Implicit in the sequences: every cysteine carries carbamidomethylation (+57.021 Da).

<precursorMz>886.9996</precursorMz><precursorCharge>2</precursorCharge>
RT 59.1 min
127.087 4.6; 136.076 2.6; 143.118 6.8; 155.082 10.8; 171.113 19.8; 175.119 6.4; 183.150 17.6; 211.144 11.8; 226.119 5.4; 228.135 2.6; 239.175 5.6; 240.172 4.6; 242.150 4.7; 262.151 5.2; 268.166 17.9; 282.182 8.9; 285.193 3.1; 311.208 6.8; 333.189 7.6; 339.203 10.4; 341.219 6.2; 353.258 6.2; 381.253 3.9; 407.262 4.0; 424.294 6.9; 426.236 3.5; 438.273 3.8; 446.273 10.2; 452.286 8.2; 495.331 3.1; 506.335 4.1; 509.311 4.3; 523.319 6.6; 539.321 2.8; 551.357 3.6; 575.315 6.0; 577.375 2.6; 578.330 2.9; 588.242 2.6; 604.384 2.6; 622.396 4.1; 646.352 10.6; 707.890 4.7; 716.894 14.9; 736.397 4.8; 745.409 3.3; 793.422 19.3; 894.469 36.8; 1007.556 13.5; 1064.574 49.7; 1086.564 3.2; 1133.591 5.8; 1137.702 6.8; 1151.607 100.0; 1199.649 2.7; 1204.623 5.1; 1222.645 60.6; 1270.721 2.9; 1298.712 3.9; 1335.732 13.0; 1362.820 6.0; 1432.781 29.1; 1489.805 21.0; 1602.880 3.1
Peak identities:
| m/z | ion |
|---|---|
| 175.119 | y1+ |
| 262.151 | y2+ |
| 333.189 | y3+ |
| 446.273 | y4+ |
| 575.315 | y5+ |
| 646.352 | y6+ |
| 793.422 | y7+ |
| 894.469 | y8+ |
| 1007.556 | y9+ |
| 1064.574 | y10+ |
| 1151.607 | y11+ |
| 1222.645 | y12+ |
| 1335.732 | y13+ |
| 1432.781 | y14+ |
| 716.894 | y14++ |
| 1489.805 | y15+ |
| 745.409 | y15++ |
| 1602.880 | y16+ |
| 171.113 | b2+ |
| 341.219 | b4+ |
| 438.273 | b5+ |
| 551.357 | b6+ |
| 622.396 | b7+ |
| 1133.591 | y11-H2O+ |
| 707.890 | y14-H2O++ |
| 736.397 | y15-H2O++ |
| 604.384 | b7-H2O+ |
| 143.118 | a2+ |
| 127.087 | int GP-CO |
| 155.082 | int GP |
| 183.150 | int PL-CO |
| 211.144 | int PL |
| 242.150 | int ALG |
| 268.166 | int LGP |
| 282.182 | int PLA |
| 339.203 | int ALGP |
| 381.253 | int LGPL |
| 426.236 | int PLASG |
| 539.321 | int PLASGL |
Suggested sequence: VALGPLASGLTFAELASR, 99%
PTMs: none
Molecular formula: C80H133N21O24
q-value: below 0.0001
From protein: O-succinylbenzoate--CoA ligase (OSB-CoA synthetase) (O-succinylbenzoyl-CoA synthetase) (FRAAL1950, Q0RPD3)
Residues: 18-35
Species: Frankia alni
Precursor neutral mass: 1771.985 Da
Residues the ladder does not order: V1-A2
Apparently also in the isolation window: SAELFREPGVIVPQPGAVELLAVLR [z=3] - b10+ 1086.564, y11+ 1137.702, b11+ 1199.649, b12+ 1298.712, y13+ 1362.820

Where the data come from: The biological material was derived from Frankia alni ACN14a. Protease: trypsin. Instrument = Q Exactive.